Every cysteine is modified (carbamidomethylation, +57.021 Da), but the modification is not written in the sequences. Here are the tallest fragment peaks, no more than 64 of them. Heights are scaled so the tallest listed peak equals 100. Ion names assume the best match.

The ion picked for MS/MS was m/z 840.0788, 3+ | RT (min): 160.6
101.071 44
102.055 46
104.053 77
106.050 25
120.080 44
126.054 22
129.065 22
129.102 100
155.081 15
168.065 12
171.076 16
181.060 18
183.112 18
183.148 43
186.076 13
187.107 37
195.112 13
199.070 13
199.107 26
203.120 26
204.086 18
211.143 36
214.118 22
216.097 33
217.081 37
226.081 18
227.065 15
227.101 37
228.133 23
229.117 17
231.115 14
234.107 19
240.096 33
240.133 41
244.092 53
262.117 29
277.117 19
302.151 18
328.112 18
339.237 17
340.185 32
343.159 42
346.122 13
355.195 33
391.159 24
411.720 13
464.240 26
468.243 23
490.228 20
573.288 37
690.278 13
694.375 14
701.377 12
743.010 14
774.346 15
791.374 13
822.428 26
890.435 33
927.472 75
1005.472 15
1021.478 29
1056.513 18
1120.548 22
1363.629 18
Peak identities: 104.053 imm M, 927.472 y8, 102.055 imm E, 120.080 imm F, 101.071 imm Q, 343.159 int(VQD), 573.288 y5, 217.081 y2-NH3, 216.097 y2-H2O, 890.435 b8, 355.195 int(PEK), 340.185 int(PIE), 1021.478 b9, 464.240 y8++, 106.050 y1, 391.159 int(NFE), 468.243 int(PIEQ), 1120.548 b10, 490.228 int(VNFE), 234.107 y2, 302.151 b3, 1363.629 b12, 1056.513 y9, 339.237 int(KPI), 774.346 b7-NH3, 694.375 int(PEKPIE), 791.374 b7, 346.122 y3-NH3, 701.377 y6
Possible peptides: {"LGMVNFEVMVQDVEPEKPIEQS": 0.99}
Elemental formula: C110H176N26O37S2
Precursor mass error: +0.6 ppm
Bond coverage: 12 of 21
Protein's organism: Brugia malayi
Neutral mass: 2517.215 Da
Peptide ends: one end was not made by the enzyme
Residues the ladder does not order: L1-M3, V4-E7, Q11-D12, P15-E16, P18-E20

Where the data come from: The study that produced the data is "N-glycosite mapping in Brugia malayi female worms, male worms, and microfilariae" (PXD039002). Species: Brugia malayi. Experimental condition: material: whole worms; time: adult male; treatment: PNGase F deglycosylation in 18O water; extract: total tryptic peptides (no enrichment). Proteolysis was carried out with trypsin. What were the spectra measured on? Q Exactive.